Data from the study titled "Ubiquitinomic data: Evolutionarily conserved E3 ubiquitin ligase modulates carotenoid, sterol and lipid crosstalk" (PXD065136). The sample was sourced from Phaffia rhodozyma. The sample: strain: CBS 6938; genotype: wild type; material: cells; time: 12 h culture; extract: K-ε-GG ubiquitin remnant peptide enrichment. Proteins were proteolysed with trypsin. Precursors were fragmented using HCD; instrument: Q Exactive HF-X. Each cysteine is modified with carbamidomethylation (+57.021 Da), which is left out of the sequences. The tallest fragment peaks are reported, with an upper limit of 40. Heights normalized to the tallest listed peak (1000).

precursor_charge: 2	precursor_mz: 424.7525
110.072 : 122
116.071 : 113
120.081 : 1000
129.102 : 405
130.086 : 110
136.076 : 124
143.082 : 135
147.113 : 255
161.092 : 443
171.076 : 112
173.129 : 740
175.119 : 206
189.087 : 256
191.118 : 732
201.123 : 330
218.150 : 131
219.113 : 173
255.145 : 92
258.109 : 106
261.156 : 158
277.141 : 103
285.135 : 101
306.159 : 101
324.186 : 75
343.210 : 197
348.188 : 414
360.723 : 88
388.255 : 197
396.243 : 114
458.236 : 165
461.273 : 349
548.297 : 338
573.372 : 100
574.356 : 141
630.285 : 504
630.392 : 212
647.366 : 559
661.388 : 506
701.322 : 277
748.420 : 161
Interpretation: AFK(gg)GIAK
Estimated confidence: very strong, 99%
Mods: a diglycine remnant of ubiquitin on K3; Calculated monoisotopic mass: 847.4916 Da; Taxon: Phaffia rhodozyma; Neutral mass: 847.490 Da
Ions assigned: imm. F at 120.08, a2 at 191.12, y1-18 at 129.10, y2-17 at 201.12, y1 at 147.11, y5 at 630.39, y4 at 388.26, b2 at 219.11, y2 at 218.15, y1-17 at 130.09
Further peaks fit a co-eluting peptide: TSSLISNK/2 at m/z 425.24, with b2 at 189.09, y2 at 261.16, y3 at 348.19, y4 at 461.27, y5 at 574.36, y6 at 661.39, y7 at 748.42